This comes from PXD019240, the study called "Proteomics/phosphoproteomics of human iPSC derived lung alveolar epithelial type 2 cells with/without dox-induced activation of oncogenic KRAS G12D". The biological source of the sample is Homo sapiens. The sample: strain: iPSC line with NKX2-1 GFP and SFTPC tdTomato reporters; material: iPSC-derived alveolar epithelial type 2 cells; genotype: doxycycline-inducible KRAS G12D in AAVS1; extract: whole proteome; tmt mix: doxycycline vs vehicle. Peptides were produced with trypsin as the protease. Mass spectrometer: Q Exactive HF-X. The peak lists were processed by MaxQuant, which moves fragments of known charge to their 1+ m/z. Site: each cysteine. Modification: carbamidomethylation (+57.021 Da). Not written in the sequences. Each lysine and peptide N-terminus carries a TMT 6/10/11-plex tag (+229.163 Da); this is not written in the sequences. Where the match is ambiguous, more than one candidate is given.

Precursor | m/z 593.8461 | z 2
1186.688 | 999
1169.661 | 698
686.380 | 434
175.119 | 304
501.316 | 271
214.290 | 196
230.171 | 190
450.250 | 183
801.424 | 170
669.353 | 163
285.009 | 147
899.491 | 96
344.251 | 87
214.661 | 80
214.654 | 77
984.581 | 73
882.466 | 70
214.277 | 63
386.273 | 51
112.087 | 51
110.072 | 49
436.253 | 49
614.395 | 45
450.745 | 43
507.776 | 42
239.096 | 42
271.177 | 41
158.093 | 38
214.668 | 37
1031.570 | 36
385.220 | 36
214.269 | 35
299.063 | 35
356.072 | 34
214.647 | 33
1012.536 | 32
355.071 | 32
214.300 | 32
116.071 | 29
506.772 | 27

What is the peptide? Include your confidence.
RGGADVNIR (95%)

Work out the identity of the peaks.
175.119 y1 | 501.316 y4 | 801.424 y8 | 386.273 b1 | 686.380 b5 | 899.491 b7 | 450.250 b7++ | 158.093 y1-NH3 | 271.177 y2-NH3 | 385.220 y3-NH3 | 669.353 b5-NH3 | 882.466 b7-NH3 | 1186.688 precursor | 112.087 immonium R-NH3 | 230.171 cleaved tag

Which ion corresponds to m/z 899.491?
The ion b7 gives the peak at m/z 899.491; it corresponds to the first 7 residues (RGGADVN), charge 1+.

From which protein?
U1 small nuclear ribonucleoprotein 70 kDa (SNRNP70, P08621), residues 201 to 209.